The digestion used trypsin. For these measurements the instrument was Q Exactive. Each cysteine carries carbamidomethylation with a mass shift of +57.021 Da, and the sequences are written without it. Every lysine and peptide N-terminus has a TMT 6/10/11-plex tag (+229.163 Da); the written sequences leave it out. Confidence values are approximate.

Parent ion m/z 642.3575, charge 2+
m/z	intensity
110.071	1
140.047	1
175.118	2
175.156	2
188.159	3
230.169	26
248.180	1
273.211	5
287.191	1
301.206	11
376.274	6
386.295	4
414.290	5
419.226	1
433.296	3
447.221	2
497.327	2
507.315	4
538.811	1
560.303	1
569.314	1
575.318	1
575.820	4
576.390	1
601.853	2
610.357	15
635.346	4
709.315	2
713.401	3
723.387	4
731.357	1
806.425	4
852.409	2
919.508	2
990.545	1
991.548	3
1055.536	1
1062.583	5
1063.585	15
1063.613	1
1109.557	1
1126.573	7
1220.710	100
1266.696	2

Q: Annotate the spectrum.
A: y1 +K at 376.274; y2 +M at 507.315; y4 +SE at 723.387; b1 +A at 301.206; b2 +L at 414.290; y5-CH4SO at 806.425; y5-H2O at 852.409; y6-CH4SO at 919.508; b3-CH4SO at 497.327; b5-CH4SO at 713.401; a1 at 273.211; a2 at 386.295; parent-CH4SO(2+) at 610.357; intact tag at 230.169

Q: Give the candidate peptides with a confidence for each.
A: ALM(+15.99)SEMK
Confidence: confident